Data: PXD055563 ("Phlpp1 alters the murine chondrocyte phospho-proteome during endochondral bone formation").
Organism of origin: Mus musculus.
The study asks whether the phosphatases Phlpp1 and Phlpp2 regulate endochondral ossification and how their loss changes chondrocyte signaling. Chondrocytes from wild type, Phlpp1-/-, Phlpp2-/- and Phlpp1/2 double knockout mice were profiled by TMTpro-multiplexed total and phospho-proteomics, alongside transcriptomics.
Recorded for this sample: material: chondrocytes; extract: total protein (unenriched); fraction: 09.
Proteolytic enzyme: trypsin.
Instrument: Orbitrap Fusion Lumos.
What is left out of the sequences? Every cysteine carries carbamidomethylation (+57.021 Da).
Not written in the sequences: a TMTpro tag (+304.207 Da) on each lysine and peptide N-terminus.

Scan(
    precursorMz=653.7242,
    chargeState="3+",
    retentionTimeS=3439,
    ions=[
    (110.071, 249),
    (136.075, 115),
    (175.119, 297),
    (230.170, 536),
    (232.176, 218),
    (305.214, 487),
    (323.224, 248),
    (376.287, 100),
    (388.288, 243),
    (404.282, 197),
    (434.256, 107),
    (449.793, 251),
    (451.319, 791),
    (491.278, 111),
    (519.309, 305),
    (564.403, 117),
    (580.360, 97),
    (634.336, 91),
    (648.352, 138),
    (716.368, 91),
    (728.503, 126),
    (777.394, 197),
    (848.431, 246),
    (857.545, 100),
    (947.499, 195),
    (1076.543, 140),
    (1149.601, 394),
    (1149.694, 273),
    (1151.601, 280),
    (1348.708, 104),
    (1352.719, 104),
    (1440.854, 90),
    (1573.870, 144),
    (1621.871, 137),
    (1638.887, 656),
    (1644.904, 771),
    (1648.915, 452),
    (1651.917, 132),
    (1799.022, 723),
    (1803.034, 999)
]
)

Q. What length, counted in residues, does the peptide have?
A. The peptide is 9 residues long.

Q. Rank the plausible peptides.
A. VDEEAVEKK
Certainty: 0.99
Close rivals: none found

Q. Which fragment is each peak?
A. y1 451.32; y7 1440.85; b1 404.28; b2 519.31; b3 648.35; b4 777.39; b5 848.43; b6 947.50; b7 1076.54; a1 376.29; intact tag 305.21

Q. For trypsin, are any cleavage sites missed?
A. The count is 1, after K8.

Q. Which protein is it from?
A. Tyrosine-protein kinase BAZ1B (Baz1b, Q9Z277), residues 143 to 151.

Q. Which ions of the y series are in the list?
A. y1 and y7.